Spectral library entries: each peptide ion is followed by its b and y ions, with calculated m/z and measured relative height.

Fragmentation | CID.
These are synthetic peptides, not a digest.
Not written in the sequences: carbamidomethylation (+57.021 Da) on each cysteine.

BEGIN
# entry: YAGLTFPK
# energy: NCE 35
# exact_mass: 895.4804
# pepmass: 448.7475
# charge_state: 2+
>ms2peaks
peak 662.387 / 999 <y6>, peak 235.108 / 290 <b2>, peak 492.282 / 160 <y4>, peak 733.424 / 120 <y7>, peak 391.234 / 50 <y3>, peak 405.213 / 50 <b4>,
peak 292.129 / 40 <b3>, peak 244.166 / 30 <y2>, peak 605.366 / 30 <y5>, peak 506.261 / 20 <b5>, peak 653.329 / 20 <b6>
END

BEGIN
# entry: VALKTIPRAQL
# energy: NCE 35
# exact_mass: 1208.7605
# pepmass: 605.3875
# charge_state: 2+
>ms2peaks
peak 798.483 / 999 <y7>, peak 584.352 / 589 <y5>, peak 539.840 / 509 <b10++>, peak 697.436 / 290 <y6>, peak 520.335 / 240 <y9++>, peak 463.793 / 230 <y8++>,
peak 555.853 / 160 <y10++>, peak 926.578 / 160 <y8>, peak 513.340 / 140 <b5>, peak 626.424 / 140 <b6>, peak 412.292 / 80 <b4>, peak 284.197 / 60 <b3>,
peak 440.292 / 30 <b8++>, peak 475.811 / 30 <b9++>, peak 487.299 / 30 <y4>, peak 950.615 / 30 <b9>, peak 260.160 / 20 <y2>, peak 362.242 / 20 <b7++>,
peak 723.476 / 20 <b7>, peak 879.577 / 20 <b8>, peak 1039.662 / 20 <y9>, peak 1078.673 / 20 <b10>, peak 313.715 / 10 <b6++>, peak 399.745 / 10 <y7++>
END

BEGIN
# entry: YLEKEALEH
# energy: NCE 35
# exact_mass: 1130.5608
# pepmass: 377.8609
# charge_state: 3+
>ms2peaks
peak 428.214 / 999 <y7++>, peak 484.756 / 799 <y8++>, peak 277.155 / 170 <b2>, peak 469.241 / 100 <y4>, peak 398.203 / 90 <y3>, peak 363.693 / 80 <y6++>,
peak 598.283 / 60 <y5>, peak 156.077 / 50 <y1>, peak 285.119 / 40 <y2>, peak 332.171 / 40 <b5++>, peak 267.650 / 30 <b4++>, peak 299.645 / 30 <y5++>,
peak 488.753 / 30 <b8++>, peak 235.124 / 20 <y4++>, peak 367.690 / 20 <b6++>, peak 406.197 / 20 <b3>, peak 199.605 / 10 <y3++>, peak 424.232 / 10 <b7++>,
peak 726.378 / 10 <y6>
END

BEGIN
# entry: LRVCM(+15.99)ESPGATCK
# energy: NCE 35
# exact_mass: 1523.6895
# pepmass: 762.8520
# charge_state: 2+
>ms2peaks
peak 633.302 / 999 <y6>, peak 892.402 / 777 <b7>, peak 720.334 / 444 <y7>, peak 1117.513 / 444 <b10>, peak 408.191 / 333 <y3>, peak 805.370 / 333 <b6>,
peak 1218.561 / 333 <b11>, peak 307.143 / 222 <y2>, peak 1378.591 / 111 <b12>
END

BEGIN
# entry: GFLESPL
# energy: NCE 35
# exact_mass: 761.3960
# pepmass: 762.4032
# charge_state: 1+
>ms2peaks
peak 534.256 / 999 <b5>, peak 316.187 / 120 <y3>, peak 229.155 / 50 <y2>, peak 318.181 / 50 <b3>, peak 445.229 / 50 <y4>, peak 631.309 / 50 <b6>,
peak 558.313 / 40 <y5>, peak 447.224 / 30 <b4>
END

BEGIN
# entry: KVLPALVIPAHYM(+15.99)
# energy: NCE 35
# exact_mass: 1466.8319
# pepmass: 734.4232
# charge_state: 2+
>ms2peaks
peak 1127.592 / 999 <y10>, peak 634.265 / 609 <y5>, peak 834.581 / 360 <b8>, peak 747.349 / 350 <y6>, peak 620.842 / 270 <y11++>, peak 846.418 / 270 <y7>,
peak 721.497 / 230 <b7>, peak 651.900 / 220 <b12++>, peak 341.255 / 180 <b3>, peak 570.369 / 150 <b11++>, peak 1139.730 / 150 <b11>, peak 622.429 / 140 <b6>,
peak 564.299 / 120 <y10++>, peak 959.502 / 120 <y8>, peak 466.175 / 100 <y3>, peak 1240.676 / 100 <y11>, peak 329.117 / 80 <y2>, peak 1002.671 / 80 <b10>,
peak 1030.539 / 60 <y9>, peak 509.345 / 40 <b5>, peak 1339.744 / 40 <y12>, peak 537.213 / 10 <y4>, peak 1302.793 / 10 <b12>
END